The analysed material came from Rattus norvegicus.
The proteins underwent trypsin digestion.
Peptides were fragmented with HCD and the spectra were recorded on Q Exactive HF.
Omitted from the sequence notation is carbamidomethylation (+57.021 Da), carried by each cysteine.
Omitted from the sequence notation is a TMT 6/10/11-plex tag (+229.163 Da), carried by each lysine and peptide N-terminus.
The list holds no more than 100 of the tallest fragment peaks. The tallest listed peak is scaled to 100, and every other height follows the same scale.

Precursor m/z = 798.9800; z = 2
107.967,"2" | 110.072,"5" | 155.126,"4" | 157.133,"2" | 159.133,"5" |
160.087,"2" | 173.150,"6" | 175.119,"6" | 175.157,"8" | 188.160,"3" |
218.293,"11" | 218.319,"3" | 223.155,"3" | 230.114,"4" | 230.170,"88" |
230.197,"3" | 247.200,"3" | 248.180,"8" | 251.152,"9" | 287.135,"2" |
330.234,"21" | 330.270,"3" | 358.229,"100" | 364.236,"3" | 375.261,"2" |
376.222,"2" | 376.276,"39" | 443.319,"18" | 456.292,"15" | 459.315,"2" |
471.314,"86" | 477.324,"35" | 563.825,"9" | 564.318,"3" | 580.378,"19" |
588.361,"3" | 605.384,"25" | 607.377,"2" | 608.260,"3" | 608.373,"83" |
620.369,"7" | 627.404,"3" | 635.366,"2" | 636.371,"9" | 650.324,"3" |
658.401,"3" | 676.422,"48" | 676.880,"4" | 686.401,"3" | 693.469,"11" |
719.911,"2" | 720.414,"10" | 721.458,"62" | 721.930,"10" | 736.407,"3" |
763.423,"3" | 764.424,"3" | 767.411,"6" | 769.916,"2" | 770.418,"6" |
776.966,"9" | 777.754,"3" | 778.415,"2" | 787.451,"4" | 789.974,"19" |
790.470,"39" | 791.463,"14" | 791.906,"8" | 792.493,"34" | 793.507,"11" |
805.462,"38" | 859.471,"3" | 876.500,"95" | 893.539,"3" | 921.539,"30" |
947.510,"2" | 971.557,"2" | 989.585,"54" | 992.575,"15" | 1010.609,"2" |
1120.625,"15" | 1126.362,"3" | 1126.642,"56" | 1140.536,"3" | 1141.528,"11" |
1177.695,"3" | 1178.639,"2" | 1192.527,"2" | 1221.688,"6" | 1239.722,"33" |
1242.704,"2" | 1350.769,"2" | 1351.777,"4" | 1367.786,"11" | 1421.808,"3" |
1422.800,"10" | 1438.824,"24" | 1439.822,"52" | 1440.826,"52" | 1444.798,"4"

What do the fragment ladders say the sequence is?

Precursor (2+) at m/z 798.9800: neutral mass 1595.945 Da.

Take water plus a proton (19.018) as the start and read the y series from the C-terminus:
y1 376.276: +357.258 = K(+229.16)
y2 477.324: +101.048 = T
y3 605.384: +128.060 = Q
y4 676.422: +71.038 = A
y5 805.462: +129.040 = E
y6 876.500: +71.038 = A
y7 989.585: +113.085 = L/I
y8 1126.642: +137.057 = H
y9 1239.722: +113.080 = L/I
Subtract the last y ion from the whole peptide (MH+): 357.23 = Q with the terminal +229.16

b series, N-terminal end first, starting from the mass of a proton (1.007):
b1 358.229: +357.222 = Q with the terminal +229.16
b2 471.314: +113.085 = L/I
b3 608.373: +137.059 = H
b4 721.458: +113.085 = L/I
b5 792.493: +71.035 = A
b6 921.539: +129.046 = E
b7 992.575: +71.036 = A
b8 1120.625: +128.050 = Q
b9 1221.688: +101.063 = T
Step from the last b ion to MH+ less water: 357.25 = K(+229.16)

The peptide in the match is QLHLAEAQTK, at 1595.940 Da by calculation. The steps do not tell L from I, so the letters chosen there are not shown by the ladders.

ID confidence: secure, 99%
Assigned peaks:
* 110.072 = imm. H
* 223.155 = internal-LH-CO
* 230.114 = internal-QT
* 230.170 = cleaved tag
* 251.152 = internal-LH
* 330.234 = a1
* 358.229 = b1
* 364.236 = internal-LHL
* 376.276 = y1
* 443.319 = a2
* 459.315 = y2-H2O
* 471.314 = b2
* 477.324 = y2
* 563.825 = y8 2+
* 580.378 = a3
* 588.361 = y3-NH3
* 605.384 = y3
* 608.373 = b3
* 620.369 = y9 2+
* 676.422 = y4
* 721.458 = b4
* 787.451 = y5-H2O
* 789.974 = p-H2O 2+
* 790.470 = p-NH3 2+
* 792.493 = b5
* 805.462 = y5
* 859.471 = y6-NH3
* 876.500 = y6
* 893.539 = a6
* 921.539 = b6
* 989.585 = y7
* 992.575 = b7
* 1120.625 = b8
* 1126.642 = y8
* 1221.688 = b9
* 1239.722 = y9